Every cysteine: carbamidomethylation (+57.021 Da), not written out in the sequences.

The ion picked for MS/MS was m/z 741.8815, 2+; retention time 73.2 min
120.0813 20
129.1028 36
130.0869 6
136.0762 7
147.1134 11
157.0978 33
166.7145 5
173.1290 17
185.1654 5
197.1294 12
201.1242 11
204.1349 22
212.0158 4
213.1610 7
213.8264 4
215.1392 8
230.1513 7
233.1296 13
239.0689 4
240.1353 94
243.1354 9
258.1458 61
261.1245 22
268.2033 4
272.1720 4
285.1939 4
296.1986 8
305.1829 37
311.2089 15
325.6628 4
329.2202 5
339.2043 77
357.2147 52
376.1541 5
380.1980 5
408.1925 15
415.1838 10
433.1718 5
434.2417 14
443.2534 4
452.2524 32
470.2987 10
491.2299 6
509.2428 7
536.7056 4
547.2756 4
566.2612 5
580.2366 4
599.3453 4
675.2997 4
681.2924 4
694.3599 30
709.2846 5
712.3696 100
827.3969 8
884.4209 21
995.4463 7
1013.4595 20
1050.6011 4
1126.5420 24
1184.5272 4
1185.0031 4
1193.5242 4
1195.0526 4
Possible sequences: {"(+43.01)-LTVLEGDPYFTGK": "99%"}
PTMs: carbamylation on the N-terminus
Chemical formula: C68H103N15O22
Monoisotopic mass: 1481.7402 Da
Error: +5.6 ppm
Explained intensity: 88%
Protein match: Titin (TTN, Q8WZ42)
Taxon: Homo sapiens
Neutral mass: 1481.748 Da
Order taken from the database: P8-Y9
Annotation: 712.37 y6, 240.14 b2-H2O, 339.20 b3-H2O, 258.15 b2, 357.21 b3, 305.18 y3, 129.10 a1, 157.10 b1, 452.25 y4, 694.36 y6-H2O, 1126.54 y10, 204.13 y2, 261.12 int(PY), 884.42 y8, 1013.46 y9, 120.08 imm(F), 173.13 int(TV-CO), 408.19 int(PYF), 434.24 y4-H2O, 233.13 int(PY-CO), 201.12 int(TV), 147.11 y1, 470.30 b4, 415.18 int(LEGD), 243.14 int(LE), 215.14 int(LE-CO), 827.40 y7, 509.24 int(PYFT), 995.45 y9-H2O, 136.08 imm(Y), 213.16 int(VL), 230.15 a2, 130.09 y1-NH3, 433.17 int(GDPY), 185.17 int(VL-CO), 566.26 int(PYFTG), 376.15 int(DPY), 329.22 a3, 599.35 b5, 443.25 int(TVLE)

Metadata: The sample originates from Homo sapiens. For digestion, trypsin was used. Fragmentation was done with HCD.